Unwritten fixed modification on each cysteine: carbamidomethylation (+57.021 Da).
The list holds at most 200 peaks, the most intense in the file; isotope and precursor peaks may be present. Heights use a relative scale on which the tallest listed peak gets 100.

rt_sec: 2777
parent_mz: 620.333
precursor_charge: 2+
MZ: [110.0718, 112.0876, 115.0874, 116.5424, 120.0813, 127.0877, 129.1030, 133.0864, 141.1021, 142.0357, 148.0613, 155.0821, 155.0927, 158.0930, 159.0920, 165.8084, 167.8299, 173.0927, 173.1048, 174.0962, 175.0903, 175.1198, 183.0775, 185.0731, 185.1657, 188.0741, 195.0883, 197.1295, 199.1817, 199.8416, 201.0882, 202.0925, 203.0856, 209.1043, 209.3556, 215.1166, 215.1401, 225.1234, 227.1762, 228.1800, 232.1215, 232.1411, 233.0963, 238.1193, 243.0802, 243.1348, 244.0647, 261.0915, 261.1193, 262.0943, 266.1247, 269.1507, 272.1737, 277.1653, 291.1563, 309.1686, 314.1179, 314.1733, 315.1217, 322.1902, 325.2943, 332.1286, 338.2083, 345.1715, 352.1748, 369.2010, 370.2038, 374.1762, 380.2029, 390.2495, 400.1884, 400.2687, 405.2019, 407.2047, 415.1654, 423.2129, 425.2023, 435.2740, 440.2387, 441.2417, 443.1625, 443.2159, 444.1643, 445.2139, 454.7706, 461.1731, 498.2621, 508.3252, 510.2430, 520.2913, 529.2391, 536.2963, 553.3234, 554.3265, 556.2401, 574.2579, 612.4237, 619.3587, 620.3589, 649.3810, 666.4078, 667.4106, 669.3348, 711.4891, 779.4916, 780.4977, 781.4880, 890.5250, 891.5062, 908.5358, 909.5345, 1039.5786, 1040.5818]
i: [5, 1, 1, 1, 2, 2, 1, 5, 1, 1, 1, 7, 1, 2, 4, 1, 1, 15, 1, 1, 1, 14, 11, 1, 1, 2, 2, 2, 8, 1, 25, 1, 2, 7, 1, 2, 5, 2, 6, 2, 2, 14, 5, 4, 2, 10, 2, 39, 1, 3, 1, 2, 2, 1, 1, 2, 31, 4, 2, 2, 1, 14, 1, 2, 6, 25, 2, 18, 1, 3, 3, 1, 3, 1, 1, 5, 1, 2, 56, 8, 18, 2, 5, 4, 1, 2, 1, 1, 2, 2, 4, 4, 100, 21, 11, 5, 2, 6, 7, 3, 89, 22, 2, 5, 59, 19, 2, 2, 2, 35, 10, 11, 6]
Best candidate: EAMELIIAHGR
ID confidence: secure, 99%
Lower-ranked matches: nothing close
Chemical formula: C53H90N16O16S
Taxon: Homo sapiens
Neutral mass: 1238.651 Da
Fragment assignments: 553.3234: y5, 666.4078: y6, 779.4916: y7, 440.2387: y4, 261.0915: internal ME, 908.5358: y8, 314.1179: b3-H2O, 201.0882: b2, 369.2010: y3, 667.4106: y6 13C, 554.3265: y5 13C, 780.4977: y7 13C, 374.1762: internal MEL, 443.1625: b4-H2O, 173.0927: a2, 332.1286: b3, 175.1198: y1, 232.1411: y2, 1039.5786: y9, 183.0775: b2-H2O, 909.5345: y8 13C, 243.1348: internal EL, 199.1817: internal LI-CO, 441.2417: y4 13C, 209.1043: internal AH, 352.1748: y3-NH3, 227.1762: internal LI, 1040.5818: y9 13C, 423.2129: y4-NH3, 574.2579: b5, 110.0718: Imm-H, 215.1401: internal EL-CO, 233.0963: internal ME-CO, 444.1643: b4-H2O 13C, 536.2963: y5-NH3, 445.2139: internal AMEL, 390.2495: y7(2+), 649.3810: y6-NH3, 262.0943: internal ME 13C, 520.2913: y9(2+), 461.1731: b4, 322.1902: internal IAH, 243.0802: internal ME-H2O, 315.1217: b3-H2O 13C, 669.3348: b6-H2O, 158.0930: y1-NH3, 203.0856: internal AM, 891.5062: y8-NH3, 890.5250: y8-H2O, 195.0883: internal HG, 370.2038: y3 13C, 225.1234: internal EL-H2O, 215.1166: y2-NH3, 435.2740: internal IIAH, 228.1800: internal LI 13C, 175.0903: internal AM-CO, 277.1653: y5(2+), 454.7706: y8(2+), 266.1247: internal AHG, 174.0962: a2 13C, 202.0925: b2 13C, 112.0876: Imm-R-NH3

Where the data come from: Taxon: Homo sapiens. Precursors were fragmented using HCD.